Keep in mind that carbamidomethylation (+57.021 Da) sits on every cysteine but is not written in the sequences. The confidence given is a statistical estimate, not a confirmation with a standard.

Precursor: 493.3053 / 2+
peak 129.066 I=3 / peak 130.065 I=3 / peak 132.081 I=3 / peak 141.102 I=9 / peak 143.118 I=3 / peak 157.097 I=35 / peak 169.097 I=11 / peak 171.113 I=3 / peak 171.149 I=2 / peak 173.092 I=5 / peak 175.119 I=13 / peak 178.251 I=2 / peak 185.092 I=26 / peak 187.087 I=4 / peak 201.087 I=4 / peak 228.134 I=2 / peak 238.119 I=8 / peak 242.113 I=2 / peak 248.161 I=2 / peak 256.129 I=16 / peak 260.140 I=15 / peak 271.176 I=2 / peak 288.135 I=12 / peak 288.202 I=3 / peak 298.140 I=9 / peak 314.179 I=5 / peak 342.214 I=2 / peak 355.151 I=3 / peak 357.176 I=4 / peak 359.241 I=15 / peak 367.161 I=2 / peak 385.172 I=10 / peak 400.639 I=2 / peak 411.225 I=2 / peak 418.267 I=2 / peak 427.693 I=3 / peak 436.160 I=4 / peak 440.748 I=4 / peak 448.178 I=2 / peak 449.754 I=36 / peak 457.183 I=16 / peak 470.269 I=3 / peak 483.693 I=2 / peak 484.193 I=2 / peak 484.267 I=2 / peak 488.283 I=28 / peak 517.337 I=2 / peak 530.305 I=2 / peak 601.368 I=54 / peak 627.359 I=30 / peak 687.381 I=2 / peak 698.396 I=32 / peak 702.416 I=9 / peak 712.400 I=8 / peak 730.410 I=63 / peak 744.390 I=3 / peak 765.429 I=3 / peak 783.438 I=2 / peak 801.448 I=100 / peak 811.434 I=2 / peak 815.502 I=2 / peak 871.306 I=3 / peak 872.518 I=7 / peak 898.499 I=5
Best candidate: LGLGQVAVTK
Match confidence: fairly high, 90%
Modified residues: none
Elemental formula: C44H80N12O13
Theoretical neutral mass: 984.5968 Da
Error: -0.7 ppm
Matched intensity: 5%
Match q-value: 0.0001
Precursor neutral mass: 984.596 Da
Order not shown by the fragments: G4-Q5, A7-V8, T9-K10
Peak annotations:
peak 129.066 I=3 "n/a" / peak 130.065 I=3 "n/a" / peak 132.081 I=3 "n/a" / peak 141.102 I=9 "n/a" / peak 143.118 I=3 "a2" / peak 157.097 I=35 "n/a" / peak 169.097 I=11 "n/a" / peak 171.113 I=3 "b2" / peak 171.149 I=2 "n/a" / peak 173.092 I=5 "n/a" / peak 175.119 I=13 "n/a" / peak 178.251 I=2 "n/a" / peak 185.092 I=26 "n/a" / peak 187.087 I=4 "n/a" / peak 201.087 I=4 "n/a" / peak 228.134 I=2 "n/a" / peak 238.119 I=8 "n/a" / peak 242.113 I=2 "n/a" / peak 248.161 I=2 "y2" / peak 256.129 I=16 "n/a" / peak 260.140 I=15 "n/a" / peak 271.176 I=2 "n/a" / peak 288.135 I=12 "n/a" / peak 288.202 I=3 "n/a" / peak 298.140 I=9 "n/a" / peak 314.179 I=5 "n/a" / peak 342.214 I=2 "n/a" / peak 355.151 I=3 "n/a" / peak 357.176 I=4 "n/a" / peak 359.241 I=15 "n/a" / peak 367.161 I=2 "n/a" / peak 385.172 I=10 "n/a" / peak 400.639 I=2 "n/a" / peak 411.225 I=2 "n/a" / peak 418.267 I=2 "y4" / peak 427.693 I=3 "n/a" / peak 436.160 I=4 "n/a" / peak 440.748 I=4 "n/a" / peak 448.178 I=2 "n/a" / peak 449.754 I=36 "n/a" / peak 457.183 I=16 "n/a" / peak 470.269 I=3 "n/a" / peak 483.693 I=2 "n/a" / peak 484.193 I=2 "n/a" / peak 484.267 I=2 "n/a" / peak 488.283 I=28 "n/a" / peak 517.337 I=2 "y5" / peak 530.305 I=2 "n/a" / peak 601.368 I=54 "n/a" / peak 627.359 I=30 "n/a" / peak 687.381 I=2 "n/a" / peak 698.396 I=32 "n/a" / peak 702.416 I=9 "y7" / peak 712.400 I=8 "n/a" / peak 730.410 I=63 "n/a" / peak 744.390 I=3 "n/a" / peak 765.429 I=3 "n/a" / peak 783.438 I=2 "n/a" / peak 801.448 I=100 "n/a" / peak 811.434 I=2 "n/a" / peak 815.502 I=2 "y8" / peak 871.306 I=3 "n/a" / peak 872.518 I=7 "y9" / peak 898.499 I=5 "n/a"
Probably co-isolated: SPAELEALR [z=2] - 175.119: y1, 185.092: b2, 256.129: b3, 288.202: y2, 359.241: y3, 385.172: b4, 488.283: y4, 601.368: y5, 730.410: y6, 801.448: y7, 898.499: y8

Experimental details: The biological material was derived from Moorella thermoacetica ATCC 39073. Sample conditions: strain: ATCC 39073. The protease used was trypsin. Tandem mass spectra were obtained on Orbitrap Fusion Lumos by means of HCD fragmentation.